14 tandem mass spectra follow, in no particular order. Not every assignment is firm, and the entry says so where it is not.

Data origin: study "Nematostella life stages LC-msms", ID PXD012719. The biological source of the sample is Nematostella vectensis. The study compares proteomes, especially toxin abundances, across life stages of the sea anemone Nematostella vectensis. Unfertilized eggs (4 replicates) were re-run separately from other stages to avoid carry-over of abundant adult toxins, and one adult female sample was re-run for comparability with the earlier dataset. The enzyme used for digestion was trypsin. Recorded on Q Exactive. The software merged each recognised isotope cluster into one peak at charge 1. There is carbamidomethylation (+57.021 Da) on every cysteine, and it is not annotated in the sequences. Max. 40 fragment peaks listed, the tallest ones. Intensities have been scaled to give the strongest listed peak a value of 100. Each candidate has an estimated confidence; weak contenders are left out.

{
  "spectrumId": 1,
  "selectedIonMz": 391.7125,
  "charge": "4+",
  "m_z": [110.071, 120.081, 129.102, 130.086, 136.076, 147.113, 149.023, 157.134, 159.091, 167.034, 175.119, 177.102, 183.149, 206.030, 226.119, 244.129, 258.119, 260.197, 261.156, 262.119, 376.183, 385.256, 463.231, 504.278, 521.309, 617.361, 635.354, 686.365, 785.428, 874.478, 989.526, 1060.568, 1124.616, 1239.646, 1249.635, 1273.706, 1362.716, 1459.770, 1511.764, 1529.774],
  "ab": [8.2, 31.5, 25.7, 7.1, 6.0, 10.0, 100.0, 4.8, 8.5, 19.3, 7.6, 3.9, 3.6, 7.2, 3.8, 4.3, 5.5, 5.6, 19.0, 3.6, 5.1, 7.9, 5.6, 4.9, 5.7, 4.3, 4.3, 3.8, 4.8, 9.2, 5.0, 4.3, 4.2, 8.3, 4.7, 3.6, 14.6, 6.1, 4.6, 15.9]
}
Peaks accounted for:
147.113,y1
261.156,y2
376.183,y3
504.278,y4
617.361,y5
874.478,y7
1124.616,y9
1239.646,y10
129.102,y1-H2O
130.086,y1-NH3
244.129,y2-NH3
785.428,y6-H2O
463.231,internal PIDH
110.071,imm H
159.091,imm W
Shortlist:
#1 NPIDHIAWIKDNK, 99%
Matched intensity: 31%
Bond coverage: 8 of 12
Protein: Ig-like domain-containing protein (NEMVEDRAFT_v1g246645, A7SPS4)
Taxon: Nematostella vectensis
Residues whose order the peaks leave open: N1-I3, H5-I6, A7-W8

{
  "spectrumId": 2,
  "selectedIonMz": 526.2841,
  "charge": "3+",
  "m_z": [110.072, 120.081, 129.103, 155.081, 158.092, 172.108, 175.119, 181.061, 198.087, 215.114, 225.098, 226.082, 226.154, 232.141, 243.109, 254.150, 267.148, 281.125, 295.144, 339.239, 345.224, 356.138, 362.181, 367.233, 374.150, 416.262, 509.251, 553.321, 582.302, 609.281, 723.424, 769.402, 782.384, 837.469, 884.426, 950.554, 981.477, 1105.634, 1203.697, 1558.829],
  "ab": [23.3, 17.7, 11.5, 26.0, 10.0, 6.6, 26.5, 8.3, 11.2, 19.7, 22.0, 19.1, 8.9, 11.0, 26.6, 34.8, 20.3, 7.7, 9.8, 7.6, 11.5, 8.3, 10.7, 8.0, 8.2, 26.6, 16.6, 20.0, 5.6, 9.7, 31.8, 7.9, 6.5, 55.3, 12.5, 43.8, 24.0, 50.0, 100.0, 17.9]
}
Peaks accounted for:
175.119,y1
232.141,y2
345.224,y3
416.262,y4
553.321,y5
723.424,y7
837.469,y8
950.554,y9
1203.697,y12
243.109,b2
374.150,b3
158.092,y1-NH3
225.098,b2-H2O
226.082,b2-NH3
356.138,b3-H2O
609.281,b6-H2O
215.114,a2
155.081,internal PG
254.150,internal PGV
367.233,internal PGVI
110.072,imm H
Shortlist:
#1 QNMPGVINGIHALGR, 99%
Matched intensity: 67%
Bond coverage: 10 of 14
Protein: Transgelin (NEMVEDRAFT_v1g161196, A7RPC0)
Taxon: Nematostella vectensis
Residues whose order the peaks leave open: Q1-N2, P4-V6, G9-I10

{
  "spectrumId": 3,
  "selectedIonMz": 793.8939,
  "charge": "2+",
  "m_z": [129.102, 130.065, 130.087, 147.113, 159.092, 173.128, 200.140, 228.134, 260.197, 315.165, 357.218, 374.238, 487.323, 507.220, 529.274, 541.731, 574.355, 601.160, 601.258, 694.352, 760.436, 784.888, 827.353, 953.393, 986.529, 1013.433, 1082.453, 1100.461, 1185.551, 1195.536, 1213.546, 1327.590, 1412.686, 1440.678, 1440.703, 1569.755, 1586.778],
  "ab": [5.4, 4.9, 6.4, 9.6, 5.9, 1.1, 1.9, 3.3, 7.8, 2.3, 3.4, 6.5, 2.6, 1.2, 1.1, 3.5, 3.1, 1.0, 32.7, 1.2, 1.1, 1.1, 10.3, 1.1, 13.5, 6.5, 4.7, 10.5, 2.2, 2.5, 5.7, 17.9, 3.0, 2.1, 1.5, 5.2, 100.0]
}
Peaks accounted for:
147.113,y1
260.197,y2
374.238,y3
487.323,y4
574.355,y5
760.436,y6
986.529,y8
601.258,b5
827.353,b7
1013.433,b8
507.220,b8^2+
1100.461,b9
1213.546,b10
1327.590,b11
1440.678,b12
129.102,y1-H2O
130.087,y1-NH3
1082.453,b9-H2O
541.731,b9-H2O^2+
1195.536,b10-H2O
1185.551,a10
1412.686,a12
784.888,p-H2O^2+
1586.778,p
200.140,internal LN-CO
228.134,internal LN
315.165,internal SLN
159.092,imm W
Shortlist:
#1 AEREDPEWSLNIK, 99%
Matched intensity: 93%
Bond coverage: 7 of 12
Protein: Vitellogenin (NEMVEDRAFT_v1g205229, A7S177)
Taxon: Nematostella vectensis
Residues whose order the peaks leave open: A1-D5, P6-E7

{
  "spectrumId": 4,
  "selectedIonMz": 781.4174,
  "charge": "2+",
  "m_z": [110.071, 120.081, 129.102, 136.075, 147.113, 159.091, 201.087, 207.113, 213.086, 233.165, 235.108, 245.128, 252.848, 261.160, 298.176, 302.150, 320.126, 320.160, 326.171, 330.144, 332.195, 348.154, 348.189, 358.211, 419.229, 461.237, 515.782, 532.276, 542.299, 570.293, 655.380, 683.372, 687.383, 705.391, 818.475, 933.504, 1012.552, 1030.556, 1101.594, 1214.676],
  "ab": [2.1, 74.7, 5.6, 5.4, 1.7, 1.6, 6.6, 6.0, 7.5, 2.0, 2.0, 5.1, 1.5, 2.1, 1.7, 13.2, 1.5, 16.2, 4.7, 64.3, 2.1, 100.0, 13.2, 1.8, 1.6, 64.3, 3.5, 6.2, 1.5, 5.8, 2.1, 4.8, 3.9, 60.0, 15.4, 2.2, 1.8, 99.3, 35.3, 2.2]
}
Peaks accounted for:
147.113,y1
1030.556,y8
515.782,y8^2+
1101.594,y9
261.160,b2
332.195,b3
461.237,b4
532.276,b5
129.102,y1-H2O
1012.552,y8-H2O
542.299,y9-H2O^2+
233.165,a2
201.087,internal AE
120.081,imm F
159.091,imm W
Shortlist:
#1 FIAEAEWNLEVIK, 90%
Matched intensity: 47%
Bond coverage: 5 of 12
Protein: Uncharacterized protein (NEMVEDRAFT_v1g206387, A7S3W0)
Taxon: Nematostella vectensis
Residues whose order the peaks leave open: F1-I2, E6-I12

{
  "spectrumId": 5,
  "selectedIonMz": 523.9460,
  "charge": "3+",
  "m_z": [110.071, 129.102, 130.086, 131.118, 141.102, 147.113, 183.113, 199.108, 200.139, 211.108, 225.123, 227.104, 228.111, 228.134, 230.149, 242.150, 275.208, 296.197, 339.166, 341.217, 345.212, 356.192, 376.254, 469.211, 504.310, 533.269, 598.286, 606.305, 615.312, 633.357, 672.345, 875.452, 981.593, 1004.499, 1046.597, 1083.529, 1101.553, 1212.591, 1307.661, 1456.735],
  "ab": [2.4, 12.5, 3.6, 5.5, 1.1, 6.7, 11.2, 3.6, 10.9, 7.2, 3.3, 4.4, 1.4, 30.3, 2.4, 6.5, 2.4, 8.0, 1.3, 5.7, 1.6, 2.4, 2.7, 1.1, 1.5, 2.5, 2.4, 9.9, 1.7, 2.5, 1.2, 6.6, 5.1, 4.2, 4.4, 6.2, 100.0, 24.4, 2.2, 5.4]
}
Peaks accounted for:
147.113,y1
275.208,y2
376.254,y3
504.310,y4
633.357,y5
875.452,y7
1004.499,y8
1101.553,y9
615.312,y10^2+
1456.735,y12
228.134,b2
341.217,b3
129.102,y1-H2O
130.086,y1-NH3
1083.529,y9-H2O
1212.591,y10-NH3
606.305,y10-H2O^2+
211.108,b2-NH3
200.139,a2
199.108,internal PE-CO
227.104,internal PE
230.149,internal TK
242.150,internal IQ
356.192,internal NIQ
Shortlist:
#1 LNIQPENQEQTKK, 99%
Matched intensity: 83%
Bond coverage: 11 of 12
Protein: Zinc finger ZPR1-type domain-containing protein (NEMVEDRAFT_v1g186301, A7S6J5)
Taxon: Nematostella vectensis
Residues whose order the peaks leave open: N7-Q8

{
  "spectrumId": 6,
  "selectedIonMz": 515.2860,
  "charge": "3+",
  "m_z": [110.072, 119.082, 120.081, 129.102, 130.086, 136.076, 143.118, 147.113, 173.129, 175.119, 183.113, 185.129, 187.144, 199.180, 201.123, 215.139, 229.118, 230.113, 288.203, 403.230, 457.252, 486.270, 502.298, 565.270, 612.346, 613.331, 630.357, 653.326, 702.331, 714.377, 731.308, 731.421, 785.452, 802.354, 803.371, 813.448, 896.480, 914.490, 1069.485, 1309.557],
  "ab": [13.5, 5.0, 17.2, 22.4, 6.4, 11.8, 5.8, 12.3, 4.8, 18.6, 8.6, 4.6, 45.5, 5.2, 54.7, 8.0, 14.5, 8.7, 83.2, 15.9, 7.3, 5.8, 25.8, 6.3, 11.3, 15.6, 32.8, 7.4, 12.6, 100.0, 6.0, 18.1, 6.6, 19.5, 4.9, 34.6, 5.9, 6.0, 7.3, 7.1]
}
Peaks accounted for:
175.119,y1
288.203,y2
403.230,y3
502.298,y4
630.357,y5
215.139,b2
486.270,b4
714.377,b6
813.448,b7
914.490,b8
612.346,y5-H2O
613.331,y5-NH3
896.480,b8-H2O
187.144,a2
785.452,a7
173.129,internal VT-CO
183.113,internal VT-H2O
201.123,internal VT
229.118,internal DI
230.113,internal TQ
Shortlist:
#1 TIRDIDVTQVDIR, 99%
Matched intensity: 72%
Bond coverage: 9 of 12
Protein: Uncharacterized protein (NEMVEDRAFT_v1g242428, A7S2M2)
Taxon: Nematostella vectensis
Residues whose order the peaks leave open: T1-I2, R3-D4, I5-D6

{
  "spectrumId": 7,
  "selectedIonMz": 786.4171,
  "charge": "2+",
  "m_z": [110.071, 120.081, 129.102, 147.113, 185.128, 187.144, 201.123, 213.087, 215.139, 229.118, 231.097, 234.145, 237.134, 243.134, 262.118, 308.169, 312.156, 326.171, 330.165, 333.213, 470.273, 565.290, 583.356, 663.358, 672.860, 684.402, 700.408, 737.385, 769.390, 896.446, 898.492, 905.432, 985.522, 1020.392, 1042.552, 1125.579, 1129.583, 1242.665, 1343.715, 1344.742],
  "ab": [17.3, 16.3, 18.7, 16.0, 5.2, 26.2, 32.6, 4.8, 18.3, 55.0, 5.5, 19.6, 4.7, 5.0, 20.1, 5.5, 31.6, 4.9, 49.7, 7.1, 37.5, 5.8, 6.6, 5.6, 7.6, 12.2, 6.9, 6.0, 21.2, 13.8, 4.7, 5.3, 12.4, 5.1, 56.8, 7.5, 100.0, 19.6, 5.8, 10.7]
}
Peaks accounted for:
147.113,y1
234.145,y2
333.213,y3
470.273,y4
583.356,y5
684.402,y6
898.492,y8
985.522,y9
1042.552,y10
1129.583,y11
565.290,y11^2+
1242.665,y12
1343.715,y13
229.118,b2
330.165,b3
129.102,y1-H2O
663.358,y13-H2O^2+
312.156,b3-H2O
201.123,a2
187.144,internal TL-CO
213.087,internal ET-H2O
215.139,internal TL
231.097,internal ET
237.134,internal HV
110.071,imm H
Shortlist:
#1 VETLSGSDVTIHVSK, 99%
Matched intensity: 80%
Bond coverage: 12 of 14
Protein: FAS1 domain-containing protein (NEMVEDRAFT_v1g957, A7SGF8)
Taxon: Nematostella vectensis
Residues whose order the peaks leave open: V1-E2, D8-V9

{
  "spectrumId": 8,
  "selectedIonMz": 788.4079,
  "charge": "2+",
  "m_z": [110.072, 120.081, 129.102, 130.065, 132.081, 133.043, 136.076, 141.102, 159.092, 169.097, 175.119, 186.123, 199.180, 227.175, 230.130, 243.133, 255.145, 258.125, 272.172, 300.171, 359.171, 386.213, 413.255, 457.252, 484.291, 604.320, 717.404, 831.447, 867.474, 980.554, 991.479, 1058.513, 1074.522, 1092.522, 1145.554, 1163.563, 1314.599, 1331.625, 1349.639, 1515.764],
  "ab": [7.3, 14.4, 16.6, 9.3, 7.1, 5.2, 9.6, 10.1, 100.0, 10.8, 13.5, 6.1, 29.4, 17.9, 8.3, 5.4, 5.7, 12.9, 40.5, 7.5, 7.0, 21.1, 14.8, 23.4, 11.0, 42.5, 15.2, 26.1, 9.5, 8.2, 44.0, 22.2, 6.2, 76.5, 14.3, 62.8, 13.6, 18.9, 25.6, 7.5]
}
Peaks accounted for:
175.119,y1
272.172,y2
386.213,y3
457.252,y4
604.320,y5
717.404,y6
831.447,y7
991.479,y8
1092.522,y9
1163.563,y10
1349.639,y11
227.175,b2
413.255,b3
484.291,b4
255.145,y2-NH3
1074.522,y9-H2O
1145.554,y10-H2O
1331.625,y11-H2O
199.180,a2
230.130,internal WA-CO
258.125,internal WA
300.171,internal LW
359.171,internal WAT
120.081,imm F
133.043,imm C(cam)
159.092,imm W
Shortlist:
#1 LLWATCNLFANPR, 99%
Matched intensity: 82%
Bond coverage: 11 of 12
Protein: Xylose isomerase (NEMVEDRAFT_v1g229384, A7S4Q7)
Taxon: Nematostella vectensis
Residues whose order the peaks leave open: none

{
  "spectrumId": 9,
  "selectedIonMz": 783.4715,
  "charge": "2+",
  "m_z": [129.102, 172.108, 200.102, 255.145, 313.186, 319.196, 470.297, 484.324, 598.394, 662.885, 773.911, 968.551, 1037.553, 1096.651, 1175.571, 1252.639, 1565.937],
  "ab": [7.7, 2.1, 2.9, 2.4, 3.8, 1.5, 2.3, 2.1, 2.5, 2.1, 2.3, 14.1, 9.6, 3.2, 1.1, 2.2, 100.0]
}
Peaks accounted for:
968.551,y9
1096.651,y10
662.885,y12^2+
470.297,b4
598.394,b5
1565.937,p
Shortlist:
#1 KILDKPIEIQVGGR, 60%
#2 none of these, 40%

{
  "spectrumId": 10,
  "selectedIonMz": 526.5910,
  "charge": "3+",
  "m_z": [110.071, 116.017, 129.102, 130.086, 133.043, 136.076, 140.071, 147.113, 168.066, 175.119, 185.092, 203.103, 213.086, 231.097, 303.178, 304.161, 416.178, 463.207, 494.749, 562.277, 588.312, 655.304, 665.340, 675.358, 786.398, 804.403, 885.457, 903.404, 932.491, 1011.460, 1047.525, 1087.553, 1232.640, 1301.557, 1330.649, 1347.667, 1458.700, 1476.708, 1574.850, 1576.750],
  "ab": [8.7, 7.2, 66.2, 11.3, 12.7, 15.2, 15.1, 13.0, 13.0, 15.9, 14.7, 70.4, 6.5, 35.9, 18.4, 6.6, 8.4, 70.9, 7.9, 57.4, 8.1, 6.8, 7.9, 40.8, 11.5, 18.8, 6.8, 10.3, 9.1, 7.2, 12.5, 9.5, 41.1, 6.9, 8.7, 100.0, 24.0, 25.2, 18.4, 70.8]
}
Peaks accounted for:
175.119,y1
303.178,y3
463.207,y4
562.277,y5
675.358,y6
804.403,y7
932.491,y8
1047.525,y9
588.312,y10^2+
1232.640,y11
1347.667,y12
1476.708,y13
231.097,b2
903.404,b8
786.398,y7-H2O
1330.649,y12-NH3
1458.700,y13-H2O
213.086,b2-H2O
203.103,a2
416.178,internal DGKD
133.043,imm C(cam)
Shortlist:
#1 TEDGKDKEIVCGAR, 99%
Matched intensity: 66%
Bond coverage: 12 of 13
Protein: Glycerol-3-phosphate dehydrogenase (NEMVEDRAFT_v1g246617, A7SPN7)
Taxon: Nematostella vectensis
Residues whose order the peaks leave open: G12-A13

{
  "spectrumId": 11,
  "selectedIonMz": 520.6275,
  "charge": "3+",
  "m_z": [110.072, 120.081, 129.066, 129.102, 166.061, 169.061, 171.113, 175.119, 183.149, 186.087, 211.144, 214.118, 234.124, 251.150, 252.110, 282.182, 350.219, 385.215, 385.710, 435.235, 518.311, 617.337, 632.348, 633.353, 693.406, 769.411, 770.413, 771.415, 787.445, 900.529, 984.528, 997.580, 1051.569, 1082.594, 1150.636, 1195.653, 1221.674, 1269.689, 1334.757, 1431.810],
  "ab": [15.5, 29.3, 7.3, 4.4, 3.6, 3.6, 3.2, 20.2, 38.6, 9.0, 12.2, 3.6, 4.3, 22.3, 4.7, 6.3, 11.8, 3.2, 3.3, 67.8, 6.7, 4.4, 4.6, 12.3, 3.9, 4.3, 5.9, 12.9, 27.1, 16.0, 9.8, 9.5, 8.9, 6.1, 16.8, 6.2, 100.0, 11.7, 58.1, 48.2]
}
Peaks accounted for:
175.119,y1
435.235,y3
1051.569,y8
1150.636,y9
1221.674,y10
1334.757,y11
1431.810,y12
129.066,b2
171.113,internal AV
183.149,internal PL-CO
211.144,internal PL
282.182,internal APL
120.081,imm F
Shortlist:
#1 GAPLAVVVFRDPYR, 99%
Matched intensity: 64%
Bond coverage: 7 of 13
Protein: Large ribosomal subunit protein uL2 (NEMVEDRAFT_v1g234970, A7S5T9)
Taxon: Nematostella vectensis
Residues whose order the peaks leave open: G1-A2, V7-D11, P12-Y13

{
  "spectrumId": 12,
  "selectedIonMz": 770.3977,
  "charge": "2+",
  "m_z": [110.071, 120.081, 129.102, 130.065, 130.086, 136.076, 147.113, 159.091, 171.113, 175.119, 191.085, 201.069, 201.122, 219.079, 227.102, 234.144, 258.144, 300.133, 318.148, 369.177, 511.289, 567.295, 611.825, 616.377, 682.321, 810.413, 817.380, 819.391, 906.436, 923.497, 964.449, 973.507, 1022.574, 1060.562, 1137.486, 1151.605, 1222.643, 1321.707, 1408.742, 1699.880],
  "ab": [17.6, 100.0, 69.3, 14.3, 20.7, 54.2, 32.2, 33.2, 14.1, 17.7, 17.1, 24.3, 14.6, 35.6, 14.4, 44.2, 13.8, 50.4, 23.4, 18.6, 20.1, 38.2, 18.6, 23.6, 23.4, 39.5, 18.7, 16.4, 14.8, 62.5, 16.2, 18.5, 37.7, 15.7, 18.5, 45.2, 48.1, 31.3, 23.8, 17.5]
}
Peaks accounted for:
147.113,y1
234.144,y2
567.295,y4
682.321,y5
810.413,y6
923.497,y7
1022.574,y8
1151.605,y9
1222.643,y10
611.825,y10^2+
1321.707,y11
1408.742,y12
219.079,b2
318.148,b3
973.507,b9
129.102,y1-H2O
130.086,y1-NH3
201.069,b2-H2O
300.133,b3-H2O
191.085,a2
171.113,internal VA
258.144,internal SVA
120.081,imm F
159.091,imm W
Shortlist:
#1 MSVAEVLKDFWSK, 99%
Matched intensity: 73%
Bond coverage: 11 of 12
Protein: phosphoglucomutase (alpha-D-glucose-1,6-bisphosphate-dependent) (NEMVEDRAFT_v1g235307, A7SDH5)
Taxon: Nematostella vectensis
Residues whose order the peaks leave open: F10-W11

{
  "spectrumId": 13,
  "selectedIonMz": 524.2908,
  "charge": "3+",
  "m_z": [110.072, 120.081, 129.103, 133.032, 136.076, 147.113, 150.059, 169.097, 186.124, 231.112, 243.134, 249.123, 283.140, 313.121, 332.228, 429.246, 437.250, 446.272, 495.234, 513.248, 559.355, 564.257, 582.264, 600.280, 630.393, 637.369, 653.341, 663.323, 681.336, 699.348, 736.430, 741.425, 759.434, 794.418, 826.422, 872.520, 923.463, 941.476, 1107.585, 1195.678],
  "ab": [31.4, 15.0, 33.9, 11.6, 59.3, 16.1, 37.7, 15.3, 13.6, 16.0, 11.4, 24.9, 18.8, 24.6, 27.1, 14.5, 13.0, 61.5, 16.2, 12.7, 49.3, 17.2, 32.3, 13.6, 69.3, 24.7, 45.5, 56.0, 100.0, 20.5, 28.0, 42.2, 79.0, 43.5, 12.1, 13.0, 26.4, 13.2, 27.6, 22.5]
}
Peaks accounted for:
147.113,y1
332.228,y3
446.272,y4
559.355,y5
630.393,y6
759.434,y7
872.520,y8
1195.678,y11
513.248,b4
600.280,b5
699.348,b6
941.476,b8
129.103,y1-H2O
429.246,y4-NH3
741.425,y7-H2O
495.234,b4-H2O
582.264,b5-H2O
681.336,b6-H2O
794.418,b7-H2O
923.463,b8-H2O
1107.585,b10-H2O
249.123,a2
186.124,internal GK
243.134,internal IE
437.250,internal HSVI
110.072,imm H
120.081,imm F
Shortlist:
#1 EFVHSVIEALNGKK, 99%
Matched intensity: 70%
Bond coverage: 10 of 13
Residues whose order the peaks leave open: E1-V3, G12-K13

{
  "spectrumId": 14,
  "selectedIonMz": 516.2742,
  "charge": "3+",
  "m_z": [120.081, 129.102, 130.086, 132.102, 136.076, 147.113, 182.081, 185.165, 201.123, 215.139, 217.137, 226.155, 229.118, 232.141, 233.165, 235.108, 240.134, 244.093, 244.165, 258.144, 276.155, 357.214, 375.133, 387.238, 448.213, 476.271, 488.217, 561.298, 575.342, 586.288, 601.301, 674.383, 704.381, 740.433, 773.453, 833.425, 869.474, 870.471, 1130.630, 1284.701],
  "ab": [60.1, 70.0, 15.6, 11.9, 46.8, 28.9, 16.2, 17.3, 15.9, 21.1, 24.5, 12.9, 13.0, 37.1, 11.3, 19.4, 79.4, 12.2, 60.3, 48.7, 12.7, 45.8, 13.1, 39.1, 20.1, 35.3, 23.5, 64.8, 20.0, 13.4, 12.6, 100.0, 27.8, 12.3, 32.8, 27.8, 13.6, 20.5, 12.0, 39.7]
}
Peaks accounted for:
147.113,y1
276.155,y2
476.271,y4
575.342,y5
704.381,y6
833.425,y7
601.301,b6
129.102,y1-H2O
130.086,y1-NH3
258.144,y2-H2O
217.137,a2
244.093,internal DGA
Shortlist:
#1 MIIDGALEEVSLEK, 99%
Matched intensity: 28%
Bond coverage: 7 of 13
Protein: VWFA domain-containing protein (NEMVEDRAFT_v1g98739, A7RZA7)
Taxon: Nematostella vectensis
Residues whose order the peaks leave open: M1-A6, S11-L12